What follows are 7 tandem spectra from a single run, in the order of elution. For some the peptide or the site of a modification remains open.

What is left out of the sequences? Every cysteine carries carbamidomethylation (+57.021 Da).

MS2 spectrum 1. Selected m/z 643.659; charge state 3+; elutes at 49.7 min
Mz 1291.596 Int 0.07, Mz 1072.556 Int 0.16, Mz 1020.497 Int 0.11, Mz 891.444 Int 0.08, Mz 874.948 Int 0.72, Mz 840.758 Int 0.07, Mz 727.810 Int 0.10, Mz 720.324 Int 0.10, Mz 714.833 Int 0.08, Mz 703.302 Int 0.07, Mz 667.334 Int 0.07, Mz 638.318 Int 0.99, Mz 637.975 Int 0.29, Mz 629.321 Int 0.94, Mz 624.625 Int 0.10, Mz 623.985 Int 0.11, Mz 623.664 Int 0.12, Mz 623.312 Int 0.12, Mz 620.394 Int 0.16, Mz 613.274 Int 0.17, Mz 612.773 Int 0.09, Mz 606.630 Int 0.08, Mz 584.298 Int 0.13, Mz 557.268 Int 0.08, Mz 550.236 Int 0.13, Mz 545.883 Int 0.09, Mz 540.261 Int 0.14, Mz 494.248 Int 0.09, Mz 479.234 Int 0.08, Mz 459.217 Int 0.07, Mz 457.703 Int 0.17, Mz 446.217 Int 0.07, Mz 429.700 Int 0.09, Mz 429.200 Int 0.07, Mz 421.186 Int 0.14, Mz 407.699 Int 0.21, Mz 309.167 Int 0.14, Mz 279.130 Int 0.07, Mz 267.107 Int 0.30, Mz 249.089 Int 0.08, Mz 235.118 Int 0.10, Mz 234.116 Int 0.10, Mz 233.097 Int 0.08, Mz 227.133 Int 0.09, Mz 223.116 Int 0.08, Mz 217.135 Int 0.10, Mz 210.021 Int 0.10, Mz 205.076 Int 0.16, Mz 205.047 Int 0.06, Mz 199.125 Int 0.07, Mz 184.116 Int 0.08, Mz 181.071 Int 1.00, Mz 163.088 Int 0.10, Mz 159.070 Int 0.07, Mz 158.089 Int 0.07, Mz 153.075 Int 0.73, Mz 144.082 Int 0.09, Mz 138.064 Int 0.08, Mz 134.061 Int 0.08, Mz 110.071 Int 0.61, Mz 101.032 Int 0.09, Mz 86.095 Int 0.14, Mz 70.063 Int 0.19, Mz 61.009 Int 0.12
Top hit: no peptide assigned

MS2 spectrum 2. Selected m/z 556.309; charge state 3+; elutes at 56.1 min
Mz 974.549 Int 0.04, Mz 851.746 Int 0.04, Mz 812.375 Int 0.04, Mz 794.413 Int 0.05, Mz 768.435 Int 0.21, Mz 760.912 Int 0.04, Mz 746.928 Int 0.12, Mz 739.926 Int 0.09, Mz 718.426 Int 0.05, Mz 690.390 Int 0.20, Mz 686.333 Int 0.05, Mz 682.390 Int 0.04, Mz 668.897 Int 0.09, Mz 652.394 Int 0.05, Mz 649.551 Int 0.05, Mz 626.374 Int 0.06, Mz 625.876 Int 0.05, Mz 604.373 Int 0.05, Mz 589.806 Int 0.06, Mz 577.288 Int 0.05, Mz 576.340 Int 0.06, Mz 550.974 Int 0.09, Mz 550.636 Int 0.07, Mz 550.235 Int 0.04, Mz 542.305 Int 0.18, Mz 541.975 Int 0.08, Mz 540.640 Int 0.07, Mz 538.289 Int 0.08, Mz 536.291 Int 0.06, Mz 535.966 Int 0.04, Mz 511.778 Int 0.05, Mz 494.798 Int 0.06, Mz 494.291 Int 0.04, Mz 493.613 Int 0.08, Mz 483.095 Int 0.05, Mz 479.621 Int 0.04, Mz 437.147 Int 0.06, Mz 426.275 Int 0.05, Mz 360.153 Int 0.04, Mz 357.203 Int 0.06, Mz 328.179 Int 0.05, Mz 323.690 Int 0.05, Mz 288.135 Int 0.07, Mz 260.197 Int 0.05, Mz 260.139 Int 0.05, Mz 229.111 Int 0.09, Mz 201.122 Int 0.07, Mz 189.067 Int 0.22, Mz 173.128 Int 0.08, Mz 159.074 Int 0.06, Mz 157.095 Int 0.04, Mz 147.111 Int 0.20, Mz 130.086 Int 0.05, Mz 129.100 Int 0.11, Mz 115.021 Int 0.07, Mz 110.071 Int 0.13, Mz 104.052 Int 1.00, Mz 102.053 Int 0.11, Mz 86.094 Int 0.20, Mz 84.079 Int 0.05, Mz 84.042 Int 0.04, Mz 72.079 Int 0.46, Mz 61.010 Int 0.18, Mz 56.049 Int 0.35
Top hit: MGVEVYHHLK[+43.0058]AVIK
Confidence in the match: 80%
Other possibilities: n/a
Assignments: imm V at 72.079 | imm K-17 at 84.079 | imm L/I at 86.094 | imm E at 102.053 | imm M at 104.052 | imm H at 110.071 | y1-17 at 130.086 | y1 at 147.111 | int(GV) at 157.095 | b2 at 189.067 | a3 at 260.139 | y2 at 260.197 | b3 at 288.135 | y7^2 at 426.275 | y8^2 at 494.798 | prec-17^3 at 550.636 | prec-17^3+i at 550.974 | y9^2 at 576.340 | y10^2 at 625.876 | y10^2+i at 626.374 | y11^2 at 690.390 | y12^2 at 739.926 | b13^2 at 760.912 | y13^2 at 768.435

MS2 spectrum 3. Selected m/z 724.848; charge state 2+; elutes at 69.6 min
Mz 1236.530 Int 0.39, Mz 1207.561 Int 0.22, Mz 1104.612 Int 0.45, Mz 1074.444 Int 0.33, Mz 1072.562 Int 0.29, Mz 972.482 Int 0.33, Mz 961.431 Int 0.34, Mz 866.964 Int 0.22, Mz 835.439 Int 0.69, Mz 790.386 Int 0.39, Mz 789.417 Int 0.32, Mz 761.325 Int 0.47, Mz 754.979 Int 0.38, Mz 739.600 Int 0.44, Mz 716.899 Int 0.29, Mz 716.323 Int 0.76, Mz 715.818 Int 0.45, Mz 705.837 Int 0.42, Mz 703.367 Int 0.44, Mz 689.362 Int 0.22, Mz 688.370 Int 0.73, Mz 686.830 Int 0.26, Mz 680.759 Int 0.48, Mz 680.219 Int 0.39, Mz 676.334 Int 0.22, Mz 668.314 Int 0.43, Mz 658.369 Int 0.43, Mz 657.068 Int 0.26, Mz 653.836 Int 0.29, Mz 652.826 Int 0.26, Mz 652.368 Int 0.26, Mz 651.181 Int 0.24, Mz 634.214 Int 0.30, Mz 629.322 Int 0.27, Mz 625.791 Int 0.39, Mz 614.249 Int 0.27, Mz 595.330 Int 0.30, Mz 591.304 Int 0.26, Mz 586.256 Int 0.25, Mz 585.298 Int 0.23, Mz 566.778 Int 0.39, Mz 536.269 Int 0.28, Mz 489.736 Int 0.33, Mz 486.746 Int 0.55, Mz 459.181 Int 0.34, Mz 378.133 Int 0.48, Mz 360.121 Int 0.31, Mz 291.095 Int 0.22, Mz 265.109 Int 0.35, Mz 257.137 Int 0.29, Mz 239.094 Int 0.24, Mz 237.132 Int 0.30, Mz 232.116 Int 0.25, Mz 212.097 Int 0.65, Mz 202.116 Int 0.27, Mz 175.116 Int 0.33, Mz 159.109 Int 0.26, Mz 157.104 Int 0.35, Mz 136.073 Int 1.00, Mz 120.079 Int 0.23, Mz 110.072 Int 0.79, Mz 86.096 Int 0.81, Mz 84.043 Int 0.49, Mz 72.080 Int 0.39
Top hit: [+27.9949]-DFSVHFPSELSR
Confidence in the match: 80%
Other possibilities: n/a
Assignments: imm V at 72.080 | imm E-18 at 84.043 | imm L/I at 86.096 | imm H at 110.072 | imm F at 120.079 | y1 at 175.116 | b2 at 291.095 | b3-18 at 360.121 | b3 at 378.133 | b4-18 at 459.181 | y8^2 at 486.746 | y9^2 at 536.269 | a5 at 586.256 | y5 at 591.304 | b5 at 614.249 | y6 at 688.370 | prec-17^2 at 716.323 | b6 at 761.325 | y7 at 835.439 | y8 at 972.482 | b9 at 1074.444

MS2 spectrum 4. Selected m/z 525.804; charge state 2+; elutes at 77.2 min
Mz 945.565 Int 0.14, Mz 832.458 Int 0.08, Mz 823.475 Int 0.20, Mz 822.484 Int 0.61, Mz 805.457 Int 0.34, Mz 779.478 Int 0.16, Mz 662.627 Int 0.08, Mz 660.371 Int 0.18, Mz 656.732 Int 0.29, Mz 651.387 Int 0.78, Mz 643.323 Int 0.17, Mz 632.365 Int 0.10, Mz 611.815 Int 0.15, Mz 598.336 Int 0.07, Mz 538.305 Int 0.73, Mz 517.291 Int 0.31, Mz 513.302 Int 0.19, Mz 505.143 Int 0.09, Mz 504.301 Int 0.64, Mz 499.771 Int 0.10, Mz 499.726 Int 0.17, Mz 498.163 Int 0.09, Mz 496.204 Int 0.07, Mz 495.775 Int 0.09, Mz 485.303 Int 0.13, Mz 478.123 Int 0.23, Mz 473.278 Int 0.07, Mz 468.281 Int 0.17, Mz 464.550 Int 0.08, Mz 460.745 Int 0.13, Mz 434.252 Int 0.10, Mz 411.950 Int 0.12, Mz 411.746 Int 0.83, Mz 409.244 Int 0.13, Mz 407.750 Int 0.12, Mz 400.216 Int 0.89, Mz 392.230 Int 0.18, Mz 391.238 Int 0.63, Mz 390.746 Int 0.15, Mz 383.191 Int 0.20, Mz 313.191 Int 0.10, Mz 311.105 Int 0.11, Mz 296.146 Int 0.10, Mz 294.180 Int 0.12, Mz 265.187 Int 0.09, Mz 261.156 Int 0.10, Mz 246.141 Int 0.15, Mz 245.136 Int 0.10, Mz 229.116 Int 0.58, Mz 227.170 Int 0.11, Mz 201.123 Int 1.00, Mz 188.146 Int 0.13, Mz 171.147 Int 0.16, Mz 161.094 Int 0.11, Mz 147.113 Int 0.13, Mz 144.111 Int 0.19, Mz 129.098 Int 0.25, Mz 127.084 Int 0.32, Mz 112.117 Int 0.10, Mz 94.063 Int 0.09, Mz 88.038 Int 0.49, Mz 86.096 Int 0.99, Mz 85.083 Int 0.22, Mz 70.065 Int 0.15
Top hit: DIK[+43.0058]LFPFK
Confidence in the match: 90%
Other possibilities: n/a
Mods: carbamylation on K3
Monoisotopic mass: 1049.5910 Da
Bond coverage: 7 of 7
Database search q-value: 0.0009
From protein: Luminal-binding protein 5 (L484_007819, W9RWI9)
Protein positions: 118-125
Assignments: imm P at 70.065 | imm L/I at 86.096 | a1 at 88.038 | y1 at 147.113 | a2 at 201.123 | b2 at 229.116 | y2 at 294.180 | b3-17 at 383.191 | y3 at 391.238 | b3 at 400.216 | y6^2 at 411.746 | y7^2 at 468.281 | b4 at 513.302 | prec-17^2 at 517.291 | y4 at 538.305 | y5 at 651.387 | b5 at 660.371 | y6-17 at 805.457 | y6 at 822.484

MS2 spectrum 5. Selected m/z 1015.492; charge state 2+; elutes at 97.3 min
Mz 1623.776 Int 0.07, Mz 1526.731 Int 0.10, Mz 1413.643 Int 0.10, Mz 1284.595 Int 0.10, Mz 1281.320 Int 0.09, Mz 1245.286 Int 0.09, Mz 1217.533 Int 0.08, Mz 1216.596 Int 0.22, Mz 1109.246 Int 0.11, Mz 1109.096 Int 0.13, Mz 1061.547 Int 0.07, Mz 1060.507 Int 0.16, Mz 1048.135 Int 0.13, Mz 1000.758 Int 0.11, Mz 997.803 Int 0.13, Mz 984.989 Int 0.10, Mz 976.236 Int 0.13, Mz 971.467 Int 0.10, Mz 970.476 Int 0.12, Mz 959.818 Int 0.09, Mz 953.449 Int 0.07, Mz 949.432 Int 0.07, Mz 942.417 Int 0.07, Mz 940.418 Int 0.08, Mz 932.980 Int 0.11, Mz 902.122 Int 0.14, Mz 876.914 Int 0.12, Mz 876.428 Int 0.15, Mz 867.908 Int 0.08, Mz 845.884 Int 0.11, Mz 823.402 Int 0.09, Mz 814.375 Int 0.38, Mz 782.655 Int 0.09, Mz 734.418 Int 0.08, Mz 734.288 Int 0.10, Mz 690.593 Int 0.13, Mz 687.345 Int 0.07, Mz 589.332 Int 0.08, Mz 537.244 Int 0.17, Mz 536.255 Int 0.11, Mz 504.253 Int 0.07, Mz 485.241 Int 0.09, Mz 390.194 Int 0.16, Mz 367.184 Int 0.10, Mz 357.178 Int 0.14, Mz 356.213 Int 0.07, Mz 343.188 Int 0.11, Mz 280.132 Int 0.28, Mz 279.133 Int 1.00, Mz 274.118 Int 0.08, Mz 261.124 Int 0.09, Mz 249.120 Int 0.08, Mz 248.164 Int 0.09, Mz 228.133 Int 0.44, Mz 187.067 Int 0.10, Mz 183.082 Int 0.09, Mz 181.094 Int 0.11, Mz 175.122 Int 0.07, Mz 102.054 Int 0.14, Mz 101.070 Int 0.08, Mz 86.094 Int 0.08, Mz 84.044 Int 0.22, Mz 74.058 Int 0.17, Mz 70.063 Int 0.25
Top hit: NLEFLEQWRPYFQPY
Confidence in the match: 99%
Other possibilities: n/a
Mods: none
Monoisotopic mass: 2028.9734 Da
Bond coverage: 9 of 14
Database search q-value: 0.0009
From protein: UDP-arabinopyranose mutase (L484_007366, W9QXM6)
Protein positions: 25-39
Assignments: imm P at 70.063 | imm E-18 at 84.044 | imm L/I at 86.094 | imm Q at 101.070 | imm E at 102.054 | b2 at 228.133 | y2-18 at 261.124 | y2 at 279.133 | int(WR) at 343.188 | b3 at 357.178 | b4 at 504.253 | y4-17 at 537.244 | y6 at 814.375 | b13-17^2 at 867.908 | b13^2 at 876.428 | y7-17 at 953.449 | y7 at 970.476 | b8 at 1060.507 | b9 at 1216.596 | y9 at 1284.595 | y10 at 1413.643 | y11 at 1526.731 | b12 at 1623.776

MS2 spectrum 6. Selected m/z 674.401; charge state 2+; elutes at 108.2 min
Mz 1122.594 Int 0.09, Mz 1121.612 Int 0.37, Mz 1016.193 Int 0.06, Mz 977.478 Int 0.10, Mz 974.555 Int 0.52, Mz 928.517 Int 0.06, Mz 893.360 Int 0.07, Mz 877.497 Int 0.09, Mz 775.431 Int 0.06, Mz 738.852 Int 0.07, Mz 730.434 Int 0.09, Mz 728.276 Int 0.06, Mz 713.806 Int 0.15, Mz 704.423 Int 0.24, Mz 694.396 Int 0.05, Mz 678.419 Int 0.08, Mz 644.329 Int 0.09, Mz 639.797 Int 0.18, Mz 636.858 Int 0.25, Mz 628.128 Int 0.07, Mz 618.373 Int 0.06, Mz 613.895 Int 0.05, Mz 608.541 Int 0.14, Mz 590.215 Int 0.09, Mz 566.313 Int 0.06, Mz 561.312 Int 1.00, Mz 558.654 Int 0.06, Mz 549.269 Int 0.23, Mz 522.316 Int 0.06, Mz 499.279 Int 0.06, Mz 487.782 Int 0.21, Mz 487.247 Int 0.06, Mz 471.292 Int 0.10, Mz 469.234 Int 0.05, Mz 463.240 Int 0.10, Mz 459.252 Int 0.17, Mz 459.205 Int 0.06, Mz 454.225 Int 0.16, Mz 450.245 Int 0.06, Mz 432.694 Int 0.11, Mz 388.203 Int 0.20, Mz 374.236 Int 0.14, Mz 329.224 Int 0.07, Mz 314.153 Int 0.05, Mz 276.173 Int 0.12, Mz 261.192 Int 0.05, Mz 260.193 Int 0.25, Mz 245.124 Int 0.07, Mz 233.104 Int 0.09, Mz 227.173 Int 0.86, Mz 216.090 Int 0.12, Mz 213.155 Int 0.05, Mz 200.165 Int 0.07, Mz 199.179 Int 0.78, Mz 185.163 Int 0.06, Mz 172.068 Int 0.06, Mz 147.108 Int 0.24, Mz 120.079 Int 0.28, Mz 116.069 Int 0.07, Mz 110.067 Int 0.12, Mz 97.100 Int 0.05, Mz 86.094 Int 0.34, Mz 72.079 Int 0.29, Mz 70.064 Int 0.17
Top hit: unassigned

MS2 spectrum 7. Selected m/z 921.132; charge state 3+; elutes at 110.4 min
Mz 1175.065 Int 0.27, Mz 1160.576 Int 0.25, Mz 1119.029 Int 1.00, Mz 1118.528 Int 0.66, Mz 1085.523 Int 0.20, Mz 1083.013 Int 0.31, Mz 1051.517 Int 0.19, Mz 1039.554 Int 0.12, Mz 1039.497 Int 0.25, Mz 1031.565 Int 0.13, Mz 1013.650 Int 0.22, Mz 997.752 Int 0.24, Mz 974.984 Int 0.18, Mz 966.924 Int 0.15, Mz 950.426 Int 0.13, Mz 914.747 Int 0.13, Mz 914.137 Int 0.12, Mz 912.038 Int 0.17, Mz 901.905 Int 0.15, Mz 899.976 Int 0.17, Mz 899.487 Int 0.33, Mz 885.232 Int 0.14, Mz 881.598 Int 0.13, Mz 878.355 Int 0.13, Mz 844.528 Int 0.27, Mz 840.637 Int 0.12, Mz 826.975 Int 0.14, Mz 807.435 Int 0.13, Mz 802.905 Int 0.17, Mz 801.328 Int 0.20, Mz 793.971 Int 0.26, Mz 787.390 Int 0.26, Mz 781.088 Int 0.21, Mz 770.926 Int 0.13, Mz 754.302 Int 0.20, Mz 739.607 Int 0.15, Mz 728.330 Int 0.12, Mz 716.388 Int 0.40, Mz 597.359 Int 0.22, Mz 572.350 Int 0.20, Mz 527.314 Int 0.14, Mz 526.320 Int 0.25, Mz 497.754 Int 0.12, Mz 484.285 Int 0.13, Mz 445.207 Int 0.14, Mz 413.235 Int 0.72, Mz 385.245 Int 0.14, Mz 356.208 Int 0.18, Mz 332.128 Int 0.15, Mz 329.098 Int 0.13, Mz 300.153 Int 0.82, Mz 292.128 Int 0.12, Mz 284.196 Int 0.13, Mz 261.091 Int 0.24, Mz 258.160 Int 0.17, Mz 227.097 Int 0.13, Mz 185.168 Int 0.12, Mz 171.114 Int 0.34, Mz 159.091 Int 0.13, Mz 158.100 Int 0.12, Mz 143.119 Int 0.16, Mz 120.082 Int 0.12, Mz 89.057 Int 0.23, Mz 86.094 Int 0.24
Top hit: GIELIASENFTSFAVMEALGSPLTNK with a sodium ion in place of a proton (+21.982 Da) (unlocalised)
Confidence in the match: 40%
Other possibilities: n/a
Assignments: imm L/I at 86.094 | imm F at 120.082 | a2 at 143.119 | b2 at 171.114 | b3 at 300.153 | a4 at 385.245 | b4 at 413.235 | b5 at 526.320 | y5 at 572.350 | b6 at 597.359 | y7 at 716.388 | y18^2 at 974.984 | y19^2 at 1039.497 | y20^2 at 1083.013 | y21^2 at 1118.528 | y21^2+i at 1119.029 | y22^2 at 1175.065

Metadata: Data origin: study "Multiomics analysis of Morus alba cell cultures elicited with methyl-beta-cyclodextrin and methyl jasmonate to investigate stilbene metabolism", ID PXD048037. In terms of species, the sample is from Morus alba. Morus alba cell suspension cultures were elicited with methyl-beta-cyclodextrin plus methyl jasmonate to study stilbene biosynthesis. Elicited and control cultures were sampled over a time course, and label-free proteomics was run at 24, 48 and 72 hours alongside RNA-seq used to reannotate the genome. Experimental condition: material: suspension culture cells; extract: total protein, phenol extraction, tryptic digest. Digestion of the proteins employed trypsin. How were the spectra acquired? On 6550 iFunnel Q-TOF LC/MS, using CID.